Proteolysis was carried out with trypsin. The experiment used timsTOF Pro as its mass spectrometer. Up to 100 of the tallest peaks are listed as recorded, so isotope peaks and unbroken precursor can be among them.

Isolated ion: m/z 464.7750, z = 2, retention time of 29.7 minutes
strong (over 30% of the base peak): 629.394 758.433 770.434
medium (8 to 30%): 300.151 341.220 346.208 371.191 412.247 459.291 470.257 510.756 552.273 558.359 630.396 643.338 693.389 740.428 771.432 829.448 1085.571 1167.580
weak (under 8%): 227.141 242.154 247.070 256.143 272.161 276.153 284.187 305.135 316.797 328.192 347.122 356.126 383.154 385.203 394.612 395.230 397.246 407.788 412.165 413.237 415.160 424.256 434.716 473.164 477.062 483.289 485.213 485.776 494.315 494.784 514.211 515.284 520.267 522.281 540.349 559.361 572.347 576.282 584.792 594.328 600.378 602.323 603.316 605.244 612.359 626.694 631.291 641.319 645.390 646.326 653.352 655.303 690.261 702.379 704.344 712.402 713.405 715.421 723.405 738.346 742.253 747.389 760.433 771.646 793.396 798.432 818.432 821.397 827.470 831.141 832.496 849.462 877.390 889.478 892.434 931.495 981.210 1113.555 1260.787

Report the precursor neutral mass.
With 1.00728 as the proton mass, (m/z − 1.00728) × 2 = 927.535 Da.

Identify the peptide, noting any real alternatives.
1) [Carbamidomethyl]-LEAVLQAK (prob. 85%)

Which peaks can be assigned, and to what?
a2 272.161, b2 300.151, y3 346.208, b3 371.191, int EAVL 413.237, y4 459.291, b4 470.257, y5 558.359, y5+i 559.361, y6-17 612.359, y6 629.394, y6+i 630.396, b6-18 693.389, y7-18 740.428, y7 758.433

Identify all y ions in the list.
y3, y4, y5, y6 and y7.

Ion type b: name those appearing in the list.
b2, b3 and b4.

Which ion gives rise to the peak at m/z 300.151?
That peak, m/z 300.151, is b2: the first 2 residues (LE), charge 1+.

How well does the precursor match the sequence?
Error in ppm: -3.7 (calculated m/z 464.7767).